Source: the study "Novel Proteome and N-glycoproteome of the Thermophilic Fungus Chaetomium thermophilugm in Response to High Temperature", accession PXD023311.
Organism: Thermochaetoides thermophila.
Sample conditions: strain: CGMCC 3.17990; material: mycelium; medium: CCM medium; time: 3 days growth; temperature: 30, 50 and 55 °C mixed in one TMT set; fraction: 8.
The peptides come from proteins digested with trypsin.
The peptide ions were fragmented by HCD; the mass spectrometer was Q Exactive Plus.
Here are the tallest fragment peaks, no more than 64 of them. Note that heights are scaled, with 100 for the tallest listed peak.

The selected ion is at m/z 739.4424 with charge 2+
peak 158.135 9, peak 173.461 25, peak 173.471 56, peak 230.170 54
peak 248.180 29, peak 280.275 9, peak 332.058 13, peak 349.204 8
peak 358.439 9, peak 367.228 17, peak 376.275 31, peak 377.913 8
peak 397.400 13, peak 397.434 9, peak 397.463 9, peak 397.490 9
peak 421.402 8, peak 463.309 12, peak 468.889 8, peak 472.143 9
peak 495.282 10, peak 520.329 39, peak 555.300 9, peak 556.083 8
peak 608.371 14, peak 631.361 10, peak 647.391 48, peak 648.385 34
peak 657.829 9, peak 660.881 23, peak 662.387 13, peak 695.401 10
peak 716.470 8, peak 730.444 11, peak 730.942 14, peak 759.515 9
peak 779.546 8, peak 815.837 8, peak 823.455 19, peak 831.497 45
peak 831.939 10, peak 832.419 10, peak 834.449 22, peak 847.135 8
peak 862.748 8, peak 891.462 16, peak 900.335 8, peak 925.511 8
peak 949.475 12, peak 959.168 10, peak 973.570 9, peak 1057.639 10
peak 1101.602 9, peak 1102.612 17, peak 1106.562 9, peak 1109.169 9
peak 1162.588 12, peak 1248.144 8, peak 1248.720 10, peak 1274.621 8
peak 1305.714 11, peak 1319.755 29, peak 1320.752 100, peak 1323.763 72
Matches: {"(tmt)-K(tmt)EDAAEK(tmt)": "90%"}
Modifications: a TMT 6/10/11-plex tag on the N-terminus, a TMT 6/10/11-plex tag on K1 and a TMT 6/10/11-plex tag on K7
Chemical formula: C56[13C]12H115N12[15N]3O20
Monoisotopic mass: 1476.8756 Da
Precursor mass error: -3.6 ppm
Backbone bonds with an ion: 5 of 6
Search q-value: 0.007
Order taken from the database: none
Fragment annotation:
230.170: whole tag
376.275: y1
647.391: y4
716.470: b2
730.444: prec-H2O²⁺
730.942: prec-H2O²⁺ iso1
831.497: b3
891.462: y6
973.570: b5
1102.612: b6